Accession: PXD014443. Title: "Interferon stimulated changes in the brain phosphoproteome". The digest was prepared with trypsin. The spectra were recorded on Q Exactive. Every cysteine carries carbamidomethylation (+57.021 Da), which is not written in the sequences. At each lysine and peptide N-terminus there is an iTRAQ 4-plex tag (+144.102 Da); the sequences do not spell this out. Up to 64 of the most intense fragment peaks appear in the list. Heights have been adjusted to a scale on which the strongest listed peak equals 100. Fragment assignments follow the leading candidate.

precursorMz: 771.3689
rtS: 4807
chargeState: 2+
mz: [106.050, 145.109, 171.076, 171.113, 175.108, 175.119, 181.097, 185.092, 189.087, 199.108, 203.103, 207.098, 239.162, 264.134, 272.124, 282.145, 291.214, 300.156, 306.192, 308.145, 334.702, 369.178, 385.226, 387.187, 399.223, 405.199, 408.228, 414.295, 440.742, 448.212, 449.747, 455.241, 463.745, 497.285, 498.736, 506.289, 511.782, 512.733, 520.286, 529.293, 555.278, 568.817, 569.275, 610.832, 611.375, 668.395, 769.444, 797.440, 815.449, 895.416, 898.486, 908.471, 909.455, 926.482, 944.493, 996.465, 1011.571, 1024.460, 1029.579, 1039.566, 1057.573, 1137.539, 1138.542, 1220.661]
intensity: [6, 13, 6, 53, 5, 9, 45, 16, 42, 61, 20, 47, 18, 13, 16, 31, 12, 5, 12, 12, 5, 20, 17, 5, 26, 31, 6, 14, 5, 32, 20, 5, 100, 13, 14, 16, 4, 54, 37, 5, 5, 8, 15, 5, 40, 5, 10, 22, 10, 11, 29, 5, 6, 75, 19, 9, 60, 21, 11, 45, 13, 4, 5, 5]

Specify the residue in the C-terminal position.
S (serine).

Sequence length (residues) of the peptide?
A total of 12 residues.

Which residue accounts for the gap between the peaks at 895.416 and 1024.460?
A difference of 129.044 is observed; it matches glutamate (E), residue mass 129.043.

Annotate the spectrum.
106.050	y1 +S
207.098	y2 +T
308.145	y3 +T
405.199	y4 +P
414.295	b2 +LR
895.416	b6
448.212	b6++
1024.460	b7 +E
512.733	b7++
1137.539	b8 +L
569.275	b8++
189.087	y2-H2O
387.187	y4-H2O
611.375	b4-H3PO4
668.395	b5-H3PO4
797.440	b6-H3PO4
399.223	b6-H3PO4++
926.482	b7-H3PO4
463.745	b7-H3PO4++
1039.566	b8-H3PO4
520.286	b8-H3PO4++
568.817	b9-H3PO4++
996.465	a7
171.113	PT-CO internal
175.108	TT-CO internal
181.097	PT-H2O internal
185.092	TT-H2O internal
199.108	PT internal
203.103	TT internal
282.145	PTT-H2O internal
300.156	PTT internal
145.109	cleaved tag
1138.542	b8 isotope

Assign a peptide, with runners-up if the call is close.
LRQS[Phospho]GEELPTTS
Conf.: 99%

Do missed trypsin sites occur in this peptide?
Yes: after R2 (1 in all).

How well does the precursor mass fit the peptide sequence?
The error is -1.5 ppm relative to the theoretical m/z of 771.3701.

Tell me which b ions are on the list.
b2, b6, b7 and b8.

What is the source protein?
Sperm-associated antigen 7 (Spag7, Q7TNE3), residues 216 to 227.